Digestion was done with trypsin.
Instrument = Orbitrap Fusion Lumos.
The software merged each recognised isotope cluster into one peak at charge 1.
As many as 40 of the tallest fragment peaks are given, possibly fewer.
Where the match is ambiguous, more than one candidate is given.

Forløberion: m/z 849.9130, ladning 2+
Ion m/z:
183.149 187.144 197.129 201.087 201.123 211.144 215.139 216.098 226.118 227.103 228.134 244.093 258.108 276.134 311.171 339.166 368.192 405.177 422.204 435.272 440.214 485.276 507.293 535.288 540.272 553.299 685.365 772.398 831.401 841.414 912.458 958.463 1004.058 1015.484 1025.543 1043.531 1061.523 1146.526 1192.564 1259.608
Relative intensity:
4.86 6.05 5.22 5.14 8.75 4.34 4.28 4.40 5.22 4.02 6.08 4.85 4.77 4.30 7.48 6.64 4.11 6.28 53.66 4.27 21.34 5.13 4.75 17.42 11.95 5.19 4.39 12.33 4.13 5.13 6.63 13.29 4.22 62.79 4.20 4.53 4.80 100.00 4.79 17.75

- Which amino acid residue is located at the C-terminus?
  Arginine (R)

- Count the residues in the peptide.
  Length: 15 residues.

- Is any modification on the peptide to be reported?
  Yes, the peptide is modified: cyclisation to pyroglutamate on the N-terminus.

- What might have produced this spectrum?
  {"[Gln->pyro-Glu]-QNLTIMGGESSYLFR": "99%"}

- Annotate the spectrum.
  187.144 int(LT-CO) | 197.129 int(LT-H2O) | 215.139 int(LT) | 228.134 int(NL) | 244.093 int(GGE) | 311.171 a(3) | 339.166 b(3) | 422.204 b(4)-H2O | 435.272 y(3) | 440.214 b(4) | 535.288 b(5)-H2O | 553.299 b(5) | 685.365 y(5) | 772.398 y(6) | 958.463 y(8) | 1015.484 y(9) | 1146.526 y(10) | 1259.608 y(11)